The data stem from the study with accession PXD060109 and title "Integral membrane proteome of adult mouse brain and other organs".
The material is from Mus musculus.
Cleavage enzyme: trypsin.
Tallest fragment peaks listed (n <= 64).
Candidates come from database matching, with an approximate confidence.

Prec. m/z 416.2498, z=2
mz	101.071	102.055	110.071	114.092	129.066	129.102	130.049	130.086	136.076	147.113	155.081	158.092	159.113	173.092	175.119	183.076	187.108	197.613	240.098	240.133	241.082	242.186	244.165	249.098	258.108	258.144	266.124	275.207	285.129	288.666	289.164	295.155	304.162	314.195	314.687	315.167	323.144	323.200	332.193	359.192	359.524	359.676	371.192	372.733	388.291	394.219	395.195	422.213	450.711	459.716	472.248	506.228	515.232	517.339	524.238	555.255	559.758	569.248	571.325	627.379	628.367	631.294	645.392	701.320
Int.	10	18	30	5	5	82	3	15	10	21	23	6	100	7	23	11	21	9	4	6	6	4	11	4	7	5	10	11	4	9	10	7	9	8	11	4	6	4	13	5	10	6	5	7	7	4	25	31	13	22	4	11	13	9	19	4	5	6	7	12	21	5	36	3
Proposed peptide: SVQEIKK (prob. 0.99)
Modifications: none
Formula: C36H66N10O12
Matched intensity: 48%
Source protein: ADP-ribosylation factor-like protein 15 (Arl15, Q8BGR6)
Protein's organism: Mus musculus
Measured neutral mass: 830.485 Da
Peaks accounted for:
* 159.113 = a_2
* 129.102 = y_1-H2O
* 645.392 = y_5
* 628.367 = y_5-NH3
* 147.113 = y_1
* 187.108 = b_2
* 102.055 = imm E
* 130.086 = y_1-NH3
* 627.379 = y_5-H2O
* 275.207 = y_2
* 314.687 = y_5-NH3^2
* 101.071 = imm Q
* 517.339 = y_4
* 314.195 = y_5-H2O^2
* 372.733 = y_6^2
* 388.291 = y_3
* 371.192 = int QEI
* 315.167 = b_3
* 323.200 = y_5^2